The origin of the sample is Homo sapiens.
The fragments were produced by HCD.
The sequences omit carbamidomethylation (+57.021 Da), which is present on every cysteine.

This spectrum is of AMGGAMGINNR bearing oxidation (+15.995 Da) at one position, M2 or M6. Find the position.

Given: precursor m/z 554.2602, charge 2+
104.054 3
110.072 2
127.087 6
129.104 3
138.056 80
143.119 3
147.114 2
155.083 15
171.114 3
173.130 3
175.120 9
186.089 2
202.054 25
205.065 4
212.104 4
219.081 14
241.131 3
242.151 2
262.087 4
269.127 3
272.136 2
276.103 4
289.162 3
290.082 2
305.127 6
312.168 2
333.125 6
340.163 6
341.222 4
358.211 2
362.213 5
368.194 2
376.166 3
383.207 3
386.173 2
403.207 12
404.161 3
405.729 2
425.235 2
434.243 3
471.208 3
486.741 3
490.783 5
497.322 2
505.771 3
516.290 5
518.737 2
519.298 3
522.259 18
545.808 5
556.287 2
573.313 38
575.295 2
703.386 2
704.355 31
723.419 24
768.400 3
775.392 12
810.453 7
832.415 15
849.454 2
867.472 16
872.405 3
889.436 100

Evidence: y6 at 704.355, y8 at 832.415 and y9 at 889.436. Fits M2. Does not fit M6. So it is M2: AM[Oxidation]GGAMGINNR.

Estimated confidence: confident, 99%
Fragment annotation:
175.120 y1 +R
289.162 y2 +N
403.207 y3 +N
516.290 y4 +I
573.313 y5 +G
704.355 y6 +M
775.392 y7 +A
832.415 y8 +G
889.436 y9 +G
518.737 y10++ +M[Oxidation]
219.081 b2 +AM[Oxidation]
276.103 b3 +G
333.125 b4 +G
404.161 b5 +A
272.136 y2-NH3
556.287 y5-NH3
872.405 y9-NH3
486.741 y10-CH4SO++
155.083 b2-CH4SO
212.104 b3-CH4SO
269.127 b4-CH4SO
340.163 b5-CH4SO
471.208 b6-CH4SO
305.127 a4
376.166 a5
522.259 precursor-CH4SO++
143.119 internal GI-CO
171.114 internal GI
186.089 internal GGA
205.065 internal M[Oxidation]G
262.087 internal M[Oxidation]GG
104.054 immonium M